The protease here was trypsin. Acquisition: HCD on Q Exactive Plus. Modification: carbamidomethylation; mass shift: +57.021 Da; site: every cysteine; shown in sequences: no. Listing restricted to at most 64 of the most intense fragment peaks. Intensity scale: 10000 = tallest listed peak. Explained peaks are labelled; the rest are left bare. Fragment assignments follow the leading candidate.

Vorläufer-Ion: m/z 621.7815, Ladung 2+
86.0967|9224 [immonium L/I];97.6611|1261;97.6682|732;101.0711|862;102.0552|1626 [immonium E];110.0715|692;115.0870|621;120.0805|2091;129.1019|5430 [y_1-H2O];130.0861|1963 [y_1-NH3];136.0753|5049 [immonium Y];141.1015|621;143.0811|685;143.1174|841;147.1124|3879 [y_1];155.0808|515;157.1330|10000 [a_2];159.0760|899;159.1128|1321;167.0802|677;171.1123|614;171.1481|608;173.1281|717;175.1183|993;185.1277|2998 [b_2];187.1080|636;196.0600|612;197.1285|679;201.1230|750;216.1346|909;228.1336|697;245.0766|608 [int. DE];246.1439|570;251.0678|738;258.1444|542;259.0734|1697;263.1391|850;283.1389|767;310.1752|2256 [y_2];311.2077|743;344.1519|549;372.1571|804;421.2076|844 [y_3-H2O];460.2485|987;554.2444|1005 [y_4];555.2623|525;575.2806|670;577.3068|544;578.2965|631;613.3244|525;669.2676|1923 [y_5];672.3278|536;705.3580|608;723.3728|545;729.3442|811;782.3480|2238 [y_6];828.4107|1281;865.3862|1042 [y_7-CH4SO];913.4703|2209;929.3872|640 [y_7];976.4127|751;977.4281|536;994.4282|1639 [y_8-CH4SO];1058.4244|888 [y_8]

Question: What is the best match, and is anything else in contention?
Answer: AIEM(ox)LDDEYK [secure]

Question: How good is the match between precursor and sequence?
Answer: The deviation from the calculated m/z of 621.7816 is -0.1 ppm.